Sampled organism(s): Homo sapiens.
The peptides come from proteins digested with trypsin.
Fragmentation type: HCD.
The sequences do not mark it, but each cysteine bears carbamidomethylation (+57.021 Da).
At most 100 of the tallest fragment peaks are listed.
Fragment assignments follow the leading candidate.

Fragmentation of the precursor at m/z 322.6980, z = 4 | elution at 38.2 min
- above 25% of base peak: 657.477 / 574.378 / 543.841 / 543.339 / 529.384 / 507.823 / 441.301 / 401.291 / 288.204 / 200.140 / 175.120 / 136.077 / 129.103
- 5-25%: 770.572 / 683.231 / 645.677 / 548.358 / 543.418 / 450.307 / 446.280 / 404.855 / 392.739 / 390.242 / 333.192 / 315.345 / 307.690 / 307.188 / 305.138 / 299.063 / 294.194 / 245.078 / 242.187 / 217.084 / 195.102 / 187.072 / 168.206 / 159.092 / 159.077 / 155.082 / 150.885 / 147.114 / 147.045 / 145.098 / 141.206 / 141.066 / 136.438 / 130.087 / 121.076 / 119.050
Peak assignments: 159.08 internal AD-CO; 175.12 y1; 187.07 internal AD; 217.08 internal DE-CO; 242.19 internal LK; 245.08 internal DE; 288.20 y2; 401.29 y3; 441.30 y7-H2O^2+; 450.31 y7^2+; 507.82 y8^2+; 529.38 y4; 543.34 y9^2+; 543.84 y9^2+ 13C; 657.48 y5; 770.57 y6
Peptide: TTADELKKLIR
Match confidence: secure, 99%
Mods: none; Theoretical neutral mass: 1286.7558 Da; Precursor mass error: +5.5 ppm; Share of listed intensity explained: 50%; Bond coverage: 9 of 10; From protein: Ras association domain-containing protein 8 (RASSF8, Q8NHQ8); Position in protein: 161-171; Organism: Homo sapiens; Observed mass: 1286.763 Da